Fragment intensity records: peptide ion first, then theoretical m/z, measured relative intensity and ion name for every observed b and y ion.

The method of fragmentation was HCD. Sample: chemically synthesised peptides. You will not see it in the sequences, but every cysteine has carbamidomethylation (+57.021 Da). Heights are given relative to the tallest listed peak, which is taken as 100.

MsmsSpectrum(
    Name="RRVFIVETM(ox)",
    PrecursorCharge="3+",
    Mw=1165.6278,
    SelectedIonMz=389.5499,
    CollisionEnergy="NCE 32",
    peaks={157.108: (5, "b2 2+"), 166.053: (54, "y1"), 206.643: (2, "b3 2+"), 267.101: (9, "y2"), 280.177: (18, "b4 2+"), 336.719: (44, "b5 2+"), 386.253: (60, "b6 2+"), 450.774: (100, "b7 2+"), 501.298: (13, "b8 2+"), 559.346: (4, "b4"), 672.430: (13, "b5"), 771.499: (5, "b6"), 900.541: (4, "b7")}
)

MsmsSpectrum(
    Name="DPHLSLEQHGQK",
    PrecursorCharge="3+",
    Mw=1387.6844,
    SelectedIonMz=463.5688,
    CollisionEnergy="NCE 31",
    peaks={147.113: (79, "y1"), 213.087: (21, "b2"), 332.193: (72, "y3"), 350.146: (37, "b3"), 420.222: (47, "y7 2+"), 463.738: (100, "y8 2+"), 469.252: (58, "y4"), 520.280: (95, "y9 2+"), 550.262: (19, "b5"), 588.810: (72, "y10 2+"), 597.310: (21, "y5"), 726.353: (40, "y6"), 839.437: (14, "y7"), 926.469: (49, "y8")}
)

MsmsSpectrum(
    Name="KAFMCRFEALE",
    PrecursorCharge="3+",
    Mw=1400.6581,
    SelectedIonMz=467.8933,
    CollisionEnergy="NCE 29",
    peaks={148.060: (75, "y1"), 200.139: (2, "b2"), 261.145: (7, "y2"), 347.208: (2, "b3"), 397.694: (2, "b6 2+"), 471.228: (3, "b7 2+"), 535.749: (35, "b8 2+"), 571.268: (100, "b9 2+"), 627.810: (32, "b10 2+"), 1055.465: (4, "y8"), 1070.491: (2, "b8"), 1141.528: (6, "b9")}
)

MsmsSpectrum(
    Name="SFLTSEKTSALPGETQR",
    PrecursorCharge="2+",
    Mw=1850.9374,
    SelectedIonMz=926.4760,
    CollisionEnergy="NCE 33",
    peaks={175.119: (12, "y1"), 235.108: (36, "b2"), 303.178: (4, "y2"), 348.192: (15, "b3"), 404.225: (14, "y3"), 449.239: (11, "b4"), 590.289: (4, "y5"), 594.323: (7, "y11 2+"), 665.314: (4, "b6"), 687.342: (100, "y6"), 752.884: (13, "y14 2+"), 800.426: (31, "y7"), 809.426: (9, "y15 2+"), 871.463: (15, "y8"), 894.457: (9, "b8"), 958.495: (36, "y9"), 981.489: (2, "b9"), 1059.543: (61, "y10"), 1165.610: (6, "b11"), 1187.638: (34, "y11"), 1316.680: (16, "y12"), 1403.713: (15, "y13"), 1504.760: (7, "y14")}
)

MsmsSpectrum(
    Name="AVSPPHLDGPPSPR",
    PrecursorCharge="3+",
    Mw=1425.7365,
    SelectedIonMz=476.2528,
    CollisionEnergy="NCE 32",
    peaks={171.113: (50, "b2"), 175.119: (4, "y1"), 258.145: (9, "b3"), 272.172: (6, "y2"), 277.158: (5, "y5 2+"), 359.204: (4, "y3"), 456.257: (29, "y4"), 488.254: (39, "y9 2+"), 536.780: (54, "y10 2+"), 553.309: (15, "y5"), 585.307: (100, "y11 2+"), 610.331: (75, "y6"), 628.823: (56, "y12 2+"), 725.358: (35, "y7"), 838.442: (31, "y8"), 975.501: (21, "y9"), 1072.553: (59, "y10")}
)

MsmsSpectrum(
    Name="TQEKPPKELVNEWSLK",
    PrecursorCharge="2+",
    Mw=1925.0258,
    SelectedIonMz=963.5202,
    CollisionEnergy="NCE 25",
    peaks={230.114: (33, "b2"), 359.156: (44, "b3"), 487.251: (11, "b4"), 720.398: (22, "y12 2+"), 784.446: (22, "y13 2+"), 1439.789: (100, "y12")}
)

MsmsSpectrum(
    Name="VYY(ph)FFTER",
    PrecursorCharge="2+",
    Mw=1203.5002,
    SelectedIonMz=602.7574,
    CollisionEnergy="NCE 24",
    peaks={175.119: (4, "y1"), 263.139: (28, "b2"), 304.162: (3, "y2"), 405.209: (13, "y3"), 506.169: (25, "b3"), 552.278: (15, "y4"), 553.223: (69, "y7 2+"), 653.237: (6, "b4"), 699.346: (33, "y5"), 800.305: (2, "b5"), 942.376: (100, "y6"), 1105.439: (20, "y7")}
)

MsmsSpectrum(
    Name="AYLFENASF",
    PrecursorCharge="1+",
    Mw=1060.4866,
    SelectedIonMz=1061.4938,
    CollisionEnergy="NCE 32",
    peaks={166.086: (5, "y1"), 235.108: (100, "b2"), 253.118: (11, "y2"), 324.155: (2, "y3"), 348.192: (70, "b3"), 495.260: (8, "b4"), 567.241: (1, "y5"), 624.303: (5, "b5"), 714.309: (2, "y6"), 738.346: (6, "b6"), 809.383: (13, "b7")}
)

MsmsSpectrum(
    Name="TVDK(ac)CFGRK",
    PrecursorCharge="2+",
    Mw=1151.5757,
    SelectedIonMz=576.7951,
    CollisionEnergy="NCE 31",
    peaks={147.113: (8, "y1"), 201.123: (22, "b2"), 303.214: (2, "y2"), 316.150: (5, "b3"), 360.235: (10, "y3"), 419.224: (28, "y6 2+"), 476.737: (49, "y7 2+"), 486.256: (3, "b4"), 503.742: (1, "b8 2+"), 507.304: (15, "y4"), 526.271: (17, "y8 2+"), 667.334: (33, "y5"), 837.440: (25, "y6"), 952.467: (100, "y7"), 1006.477: (5, "b8"), 1051.535: (3, "y8")}
)

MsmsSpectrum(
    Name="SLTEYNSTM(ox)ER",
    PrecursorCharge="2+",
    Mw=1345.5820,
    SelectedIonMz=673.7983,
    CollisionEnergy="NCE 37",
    peaks={175.119: (34, "y1"), 201.123: (100, "b2"), 302.171: (30, "b3"), 304.162: (14, "y2"), 431.214: (5, "b4"), 451.197: (10, "y3"), 552.245: (21, "y4"), 639.277: (45, "y5"), 753.320: (60, "y6"), 916.383: (61, "y7"), 1045.426: (18, "y8"), 1146.473: (21, "y9")}
)